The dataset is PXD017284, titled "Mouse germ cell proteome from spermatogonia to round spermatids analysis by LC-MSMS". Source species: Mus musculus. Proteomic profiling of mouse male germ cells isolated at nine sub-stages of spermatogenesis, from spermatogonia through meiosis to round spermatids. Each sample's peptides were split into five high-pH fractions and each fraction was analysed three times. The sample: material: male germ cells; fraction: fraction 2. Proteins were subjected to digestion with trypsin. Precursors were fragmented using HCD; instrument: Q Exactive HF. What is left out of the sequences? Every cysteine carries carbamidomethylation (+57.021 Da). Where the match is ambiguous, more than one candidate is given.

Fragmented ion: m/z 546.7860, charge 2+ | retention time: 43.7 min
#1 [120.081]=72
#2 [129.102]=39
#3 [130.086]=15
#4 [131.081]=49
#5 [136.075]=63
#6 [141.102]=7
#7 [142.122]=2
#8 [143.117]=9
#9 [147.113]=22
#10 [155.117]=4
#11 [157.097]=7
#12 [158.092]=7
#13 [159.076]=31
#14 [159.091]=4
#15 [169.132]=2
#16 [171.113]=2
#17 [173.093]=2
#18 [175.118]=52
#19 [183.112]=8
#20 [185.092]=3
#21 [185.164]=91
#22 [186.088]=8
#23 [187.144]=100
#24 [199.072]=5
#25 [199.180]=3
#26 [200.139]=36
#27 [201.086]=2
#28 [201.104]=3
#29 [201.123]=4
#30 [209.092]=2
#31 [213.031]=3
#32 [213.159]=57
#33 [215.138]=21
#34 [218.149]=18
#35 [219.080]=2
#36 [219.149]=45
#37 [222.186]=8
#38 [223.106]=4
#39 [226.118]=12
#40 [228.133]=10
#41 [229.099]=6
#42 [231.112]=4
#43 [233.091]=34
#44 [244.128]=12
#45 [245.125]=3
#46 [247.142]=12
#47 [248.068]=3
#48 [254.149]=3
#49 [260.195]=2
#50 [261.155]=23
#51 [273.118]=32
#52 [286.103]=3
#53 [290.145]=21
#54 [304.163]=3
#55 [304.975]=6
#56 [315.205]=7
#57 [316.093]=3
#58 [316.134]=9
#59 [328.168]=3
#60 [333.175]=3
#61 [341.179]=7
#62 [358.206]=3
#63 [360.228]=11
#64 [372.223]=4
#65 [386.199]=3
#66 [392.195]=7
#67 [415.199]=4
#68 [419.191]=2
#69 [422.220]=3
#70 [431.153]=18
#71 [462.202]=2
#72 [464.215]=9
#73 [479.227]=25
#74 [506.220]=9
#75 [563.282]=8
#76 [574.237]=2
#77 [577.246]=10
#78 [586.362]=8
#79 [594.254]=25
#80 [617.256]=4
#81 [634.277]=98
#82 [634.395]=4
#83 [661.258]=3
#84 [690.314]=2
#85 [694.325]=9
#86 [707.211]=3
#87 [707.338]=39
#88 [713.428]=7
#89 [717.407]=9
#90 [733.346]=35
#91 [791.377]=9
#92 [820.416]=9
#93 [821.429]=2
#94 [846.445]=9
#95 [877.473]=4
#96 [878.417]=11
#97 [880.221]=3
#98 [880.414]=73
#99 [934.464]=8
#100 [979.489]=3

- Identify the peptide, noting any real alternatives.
  LVFVGASEDR
How sure: secure
Other candidates: -

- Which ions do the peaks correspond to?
  120.081,immonium F
158.092,y1-NH3+
175.118,y1+
185.164,a2+
213.159,b2+
228.133,VGA internal
273.118,y2-NH3+
290.145,y2+
304.163,FVG internal
360.228,b3+
419.191,y3+
506.220,y4+
617.256,y6-NH3+
634.277,y6+
733.346,y7+
880.414,y8+
979.489,y9+
Probable co-eluting peptide: TISPMVMDAK (2+), giving y1+ 147.113, b2+ 215.138, y2+ 218.149, y3+ 333.175, y4+ 464.215, y5+ 563.282, y6+ 694.325, y7+ 791.377